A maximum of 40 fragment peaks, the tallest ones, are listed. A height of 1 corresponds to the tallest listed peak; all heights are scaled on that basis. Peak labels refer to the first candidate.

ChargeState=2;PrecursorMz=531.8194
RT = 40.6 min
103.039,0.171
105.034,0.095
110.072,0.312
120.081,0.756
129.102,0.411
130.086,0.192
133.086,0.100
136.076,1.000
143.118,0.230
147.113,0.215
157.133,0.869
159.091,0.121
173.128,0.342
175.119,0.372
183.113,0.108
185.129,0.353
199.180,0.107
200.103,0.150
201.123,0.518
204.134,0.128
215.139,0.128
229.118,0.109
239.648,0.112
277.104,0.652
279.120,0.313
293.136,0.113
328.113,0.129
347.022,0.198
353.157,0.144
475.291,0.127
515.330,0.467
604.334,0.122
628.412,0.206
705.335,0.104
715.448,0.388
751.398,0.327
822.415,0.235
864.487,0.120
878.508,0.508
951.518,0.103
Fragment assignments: y1 +R (175.119), y5 (515.330), y6 +L (628.412), y7 +S (715.448), y8 +Y (878.508), b2 +AI (185.129), a2 (157.133), Y immonium (136.076)
Candidate: AIYSLGAIVR (0.99)
Molecular formula: C49H83N13O13
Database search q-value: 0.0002
Source protein: Gamma carbonic anhydrase 1, mitochondrial-like (LOC107819556, A0A1S4CJH7)
Residues: 7-16
Measured neutral mass: 1061.624 Da

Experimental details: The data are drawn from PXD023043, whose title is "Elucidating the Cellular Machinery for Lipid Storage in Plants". Sample source (organism): Nicotiana benthamiana. The study searches for proteins that interact with lipid droplet biogenesis factors in plants. GFP-tagged Arabidopsis LDIP and SEIPIN1 (with or without co-expressed LEC2) or free GFP were transiently expressed in Nicotiana benthamiana leaves and captured on GFP-Trap beads, and co-purified proteins were identified by mass spectrometry. Conditions of this sample: material: leaf GFP affinity capture eluate; extract: GFP-Trap pull-down, in-gel trypsin digest. Proteins were digested with trypsin. Mass spectrometer: Q Exactive.